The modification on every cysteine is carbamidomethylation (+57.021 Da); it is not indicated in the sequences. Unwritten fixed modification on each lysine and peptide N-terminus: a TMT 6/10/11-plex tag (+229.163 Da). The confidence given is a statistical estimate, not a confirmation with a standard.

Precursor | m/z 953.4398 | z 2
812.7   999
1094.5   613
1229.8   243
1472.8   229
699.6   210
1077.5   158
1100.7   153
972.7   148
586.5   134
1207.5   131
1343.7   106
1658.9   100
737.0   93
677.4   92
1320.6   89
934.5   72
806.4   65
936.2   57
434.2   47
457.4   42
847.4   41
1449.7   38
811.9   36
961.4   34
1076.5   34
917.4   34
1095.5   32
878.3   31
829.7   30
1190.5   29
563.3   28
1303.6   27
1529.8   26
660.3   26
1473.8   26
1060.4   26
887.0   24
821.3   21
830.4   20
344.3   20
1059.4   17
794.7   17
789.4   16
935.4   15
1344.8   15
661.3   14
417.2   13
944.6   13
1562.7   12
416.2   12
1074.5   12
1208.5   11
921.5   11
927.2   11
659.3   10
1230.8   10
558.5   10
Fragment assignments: y4 434.2, y5 563.3, y6 677.4, y7 806.4, y8 934.5, y9 1094.5, y10 1207.5, y11 1320.6, y12 1449.7, b1 344.3, b2 457.4, b3 586.5, b4 699.6, b5 812.7, b6 972.7, b7 1100.7, b8 1229.8, b9 1343.7, b10 1472.8, b11 1529.8, b12 1658.9, y6-NH3 660.3, y8-NH3 917.4, y9-H2O 1076.5, y9-NH3 1077.5, y10-NH3 1190.5, y11-NH3 1303.6, a3 558.5, y6-NH3 isotope 661.3, y8 isotope 935.4, y9 isotope 1095.5, y10 isotope 1208.5, b8 isotope 1230.8, b9 isotope 1344.8, b10 isotope 1473.8
Ranked matches:
1. NIELICQENEGEND (confidence 99%)
Elemental formula: C74[13C]4H125N20[15N]O32S; Calculated mass: 1904.8625 Da; Error: +1.3 ppm; Cleavages seen: 12 of 13; Species: Homo sapiens; Specificity: one end was not made by the enzyme

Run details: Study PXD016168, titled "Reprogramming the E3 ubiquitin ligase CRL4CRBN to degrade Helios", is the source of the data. Sample organism: Homo sapiens. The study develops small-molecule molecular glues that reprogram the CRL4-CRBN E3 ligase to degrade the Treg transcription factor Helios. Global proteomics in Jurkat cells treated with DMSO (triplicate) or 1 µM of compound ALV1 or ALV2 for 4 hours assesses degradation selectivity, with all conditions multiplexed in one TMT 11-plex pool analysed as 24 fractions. The digestion used trypsin. How were the spectra acquired? On Orbitrap Fusion Lumos, using CID. Low-resolution MS/MS; allow 0.5 m/z on fragment masses.